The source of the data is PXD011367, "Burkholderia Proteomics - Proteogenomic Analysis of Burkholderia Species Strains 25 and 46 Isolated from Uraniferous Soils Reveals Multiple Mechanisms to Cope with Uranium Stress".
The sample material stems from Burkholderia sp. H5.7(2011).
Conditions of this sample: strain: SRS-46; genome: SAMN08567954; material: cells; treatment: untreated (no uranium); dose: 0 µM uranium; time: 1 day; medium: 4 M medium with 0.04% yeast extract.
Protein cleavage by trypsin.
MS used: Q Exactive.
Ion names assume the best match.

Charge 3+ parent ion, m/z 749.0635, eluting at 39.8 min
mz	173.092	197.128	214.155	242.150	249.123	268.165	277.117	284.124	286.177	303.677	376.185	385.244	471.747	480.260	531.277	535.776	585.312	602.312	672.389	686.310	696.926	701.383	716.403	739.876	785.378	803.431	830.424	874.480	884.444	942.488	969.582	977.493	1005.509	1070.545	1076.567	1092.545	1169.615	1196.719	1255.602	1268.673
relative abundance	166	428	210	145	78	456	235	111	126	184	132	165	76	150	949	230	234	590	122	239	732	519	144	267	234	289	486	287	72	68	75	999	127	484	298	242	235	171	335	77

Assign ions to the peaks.
y_5: 531.277
y_6: 602.312
y_7: 701.383
y_8: 830.424
y_9: 977.493
y_10: 1076.567
b_2: 173.092
b_3: 286.177
b_4: 385.244
b_9: 942.488
b_9(2+): 471.747
b_10: 1070.545
b_10(2+): 535.776
b_11: 1169.615
b_11(2+): 585.312
b_12: 1268.673
b_3-H2O: 268.165
int(FE-CO): 249.123
int(FE): 277.117
int(APD): 284.124
int(VFE): 376.185

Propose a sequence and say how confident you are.
ATLVADKNEQVVFEVAPDATK
Chance of being right: 99%

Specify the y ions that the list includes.
y5, y6, y7, y8, y9 and y10.